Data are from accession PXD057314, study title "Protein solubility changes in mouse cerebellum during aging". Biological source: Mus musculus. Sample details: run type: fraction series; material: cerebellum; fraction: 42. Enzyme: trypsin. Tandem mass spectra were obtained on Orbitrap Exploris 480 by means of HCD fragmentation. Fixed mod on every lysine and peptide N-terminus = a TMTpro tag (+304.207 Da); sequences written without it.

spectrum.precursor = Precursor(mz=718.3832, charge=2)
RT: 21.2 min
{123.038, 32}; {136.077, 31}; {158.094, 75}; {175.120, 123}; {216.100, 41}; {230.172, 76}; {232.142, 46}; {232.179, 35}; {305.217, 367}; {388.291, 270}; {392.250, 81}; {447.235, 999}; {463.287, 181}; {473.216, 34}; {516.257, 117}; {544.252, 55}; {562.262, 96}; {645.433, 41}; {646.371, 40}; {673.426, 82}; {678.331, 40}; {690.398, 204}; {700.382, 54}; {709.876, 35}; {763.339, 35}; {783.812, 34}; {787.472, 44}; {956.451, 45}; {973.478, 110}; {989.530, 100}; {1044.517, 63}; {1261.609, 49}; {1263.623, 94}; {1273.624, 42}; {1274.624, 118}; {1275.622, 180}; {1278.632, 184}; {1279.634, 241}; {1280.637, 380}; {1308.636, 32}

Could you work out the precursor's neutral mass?
Evaluating 2 × (m/z − 1.00728) gives 1434.752 Da.

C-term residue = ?
Arginine, R.

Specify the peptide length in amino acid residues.
It contains 11 residues.

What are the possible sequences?
  SAPINSDSQGR (99%)

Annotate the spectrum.
158.09 y1-NH3
175.12 y1
216.10 int SQ
232.14 y2
305.22 intact tag
392.25 b1
447.24 y4
463.29 b2
544.25 y5-H2O
562.26 y5
645.43 a4
673.43 b4
709.88 parent-NH3^2
763.34 y7
787.47 b5
956.45 y9-NH3
973.48 y9
989.53 b7
1044.52 y10

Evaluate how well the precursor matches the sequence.
Calc. m/z 718.3767, error +9.1 ppm.

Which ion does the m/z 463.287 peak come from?
m/z 463.287 is due to b2, that is, the first 2 residues (SA), charge 1+.